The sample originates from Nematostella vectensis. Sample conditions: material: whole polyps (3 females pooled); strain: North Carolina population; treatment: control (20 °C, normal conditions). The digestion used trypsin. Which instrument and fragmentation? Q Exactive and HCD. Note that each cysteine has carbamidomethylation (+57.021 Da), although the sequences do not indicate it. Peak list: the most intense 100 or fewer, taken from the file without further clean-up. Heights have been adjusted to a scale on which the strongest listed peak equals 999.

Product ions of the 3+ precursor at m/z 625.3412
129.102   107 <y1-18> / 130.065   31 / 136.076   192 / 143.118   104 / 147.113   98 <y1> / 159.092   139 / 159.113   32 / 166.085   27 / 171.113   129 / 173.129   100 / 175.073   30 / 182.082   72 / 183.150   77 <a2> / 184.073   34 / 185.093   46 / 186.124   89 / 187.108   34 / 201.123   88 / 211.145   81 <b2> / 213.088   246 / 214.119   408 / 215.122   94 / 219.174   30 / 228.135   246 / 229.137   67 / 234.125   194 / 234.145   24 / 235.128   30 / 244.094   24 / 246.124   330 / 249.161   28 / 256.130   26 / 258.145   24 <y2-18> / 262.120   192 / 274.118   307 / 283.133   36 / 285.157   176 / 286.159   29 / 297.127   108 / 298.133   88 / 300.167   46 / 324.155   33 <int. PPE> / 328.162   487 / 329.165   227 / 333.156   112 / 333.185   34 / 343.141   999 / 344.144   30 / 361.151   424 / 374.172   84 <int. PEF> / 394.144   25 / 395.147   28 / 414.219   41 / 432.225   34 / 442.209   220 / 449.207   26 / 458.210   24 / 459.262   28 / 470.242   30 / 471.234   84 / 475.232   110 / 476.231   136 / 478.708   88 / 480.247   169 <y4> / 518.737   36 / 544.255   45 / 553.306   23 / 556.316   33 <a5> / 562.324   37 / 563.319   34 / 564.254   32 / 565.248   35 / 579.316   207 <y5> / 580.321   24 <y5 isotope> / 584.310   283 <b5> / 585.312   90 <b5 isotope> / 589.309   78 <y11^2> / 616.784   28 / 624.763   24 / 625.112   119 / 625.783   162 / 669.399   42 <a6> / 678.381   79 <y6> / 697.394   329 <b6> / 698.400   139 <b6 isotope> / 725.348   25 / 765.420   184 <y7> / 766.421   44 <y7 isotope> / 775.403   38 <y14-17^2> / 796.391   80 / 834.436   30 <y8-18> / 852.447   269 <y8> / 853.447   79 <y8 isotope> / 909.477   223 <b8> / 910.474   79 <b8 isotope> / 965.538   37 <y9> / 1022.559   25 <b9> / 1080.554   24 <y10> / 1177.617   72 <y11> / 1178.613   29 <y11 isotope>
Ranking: {"IPPEFIPDISSVVFGEK": 0.99}
Mods: none
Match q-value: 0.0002
Precursor neutral mass: 1873.002 Da
Order taken from the database: I1-P2, P3-F5, F14-E16